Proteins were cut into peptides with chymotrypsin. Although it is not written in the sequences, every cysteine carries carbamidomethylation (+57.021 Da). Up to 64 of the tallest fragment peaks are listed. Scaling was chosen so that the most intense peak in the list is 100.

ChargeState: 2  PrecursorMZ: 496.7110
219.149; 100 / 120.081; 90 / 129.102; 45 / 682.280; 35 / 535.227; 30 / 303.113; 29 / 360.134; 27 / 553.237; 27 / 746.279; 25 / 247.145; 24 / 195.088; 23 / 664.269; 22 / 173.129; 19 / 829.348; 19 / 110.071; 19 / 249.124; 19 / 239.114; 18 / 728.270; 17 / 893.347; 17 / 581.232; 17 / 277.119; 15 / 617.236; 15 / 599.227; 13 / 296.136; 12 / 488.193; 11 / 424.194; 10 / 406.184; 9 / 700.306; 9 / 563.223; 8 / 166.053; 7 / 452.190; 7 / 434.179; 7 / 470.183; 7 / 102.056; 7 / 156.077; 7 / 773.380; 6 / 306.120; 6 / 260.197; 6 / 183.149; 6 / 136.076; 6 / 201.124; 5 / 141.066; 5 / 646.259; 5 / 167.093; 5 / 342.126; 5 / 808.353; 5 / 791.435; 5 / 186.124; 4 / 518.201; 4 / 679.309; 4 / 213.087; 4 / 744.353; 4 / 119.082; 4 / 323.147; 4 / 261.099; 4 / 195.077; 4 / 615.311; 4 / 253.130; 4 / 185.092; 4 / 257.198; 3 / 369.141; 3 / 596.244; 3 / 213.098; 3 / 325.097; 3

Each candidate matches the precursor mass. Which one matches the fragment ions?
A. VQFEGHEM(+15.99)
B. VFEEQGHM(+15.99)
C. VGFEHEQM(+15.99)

B; VFEEQGHM(+15.99).

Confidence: confident, 99%
Marked peaks:
m/z 102.056: imm E
m/z 110.071: imm H
m/z 120.081: imm F
m/z 166.053: y1
m/z 167.093: internal-GH-28
m/z 195.088: internal-GH
m/z 219.149: a2
m/z 239.114: y2-64
m/z 247.145: b2
m/z 249.124: internal-FE-28
m/z 277.119: internal-FE
m/z 296.136: y3-64
m/z 303.113: y2
m/z 323.147: internal-QGH
m/z 342.126: y3-18
m/z 360.134: y3
m/z 424.194: y4-64
m/z 452.190: internal-EQGH
m/z 470.183: y4-18
m/z 488.193: y4
m/z 553.237: y5-64
m/z 599.227: y5-18
m/z 617.236: y5
m/z 682.280: y6-64
m/z 728.270: y6-18
m/z 746.279: y6
m/z 829.348: y7-64
m/z 893.347: y7